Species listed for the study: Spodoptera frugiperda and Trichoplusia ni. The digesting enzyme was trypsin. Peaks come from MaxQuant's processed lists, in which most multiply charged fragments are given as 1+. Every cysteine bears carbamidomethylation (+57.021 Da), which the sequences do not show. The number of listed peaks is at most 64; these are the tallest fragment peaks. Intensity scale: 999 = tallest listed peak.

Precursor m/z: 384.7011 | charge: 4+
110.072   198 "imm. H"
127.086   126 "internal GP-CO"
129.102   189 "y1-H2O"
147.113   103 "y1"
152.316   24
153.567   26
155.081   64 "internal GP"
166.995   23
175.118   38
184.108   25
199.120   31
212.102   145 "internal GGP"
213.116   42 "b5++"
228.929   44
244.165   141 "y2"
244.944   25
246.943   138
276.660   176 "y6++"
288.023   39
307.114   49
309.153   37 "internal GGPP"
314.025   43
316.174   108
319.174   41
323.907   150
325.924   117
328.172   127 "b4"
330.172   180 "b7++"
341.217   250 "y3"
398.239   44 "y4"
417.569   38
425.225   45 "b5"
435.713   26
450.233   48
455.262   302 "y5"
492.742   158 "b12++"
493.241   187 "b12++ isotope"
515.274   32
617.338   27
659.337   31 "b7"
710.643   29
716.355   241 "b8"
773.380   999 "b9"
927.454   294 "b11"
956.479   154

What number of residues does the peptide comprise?
Peptide length = 18 residues.

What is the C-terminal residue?
Lysine [K].

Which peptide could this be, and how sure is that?
RGGGPPHGGPGGPGGPPK
Estimated confidence: confident, 99%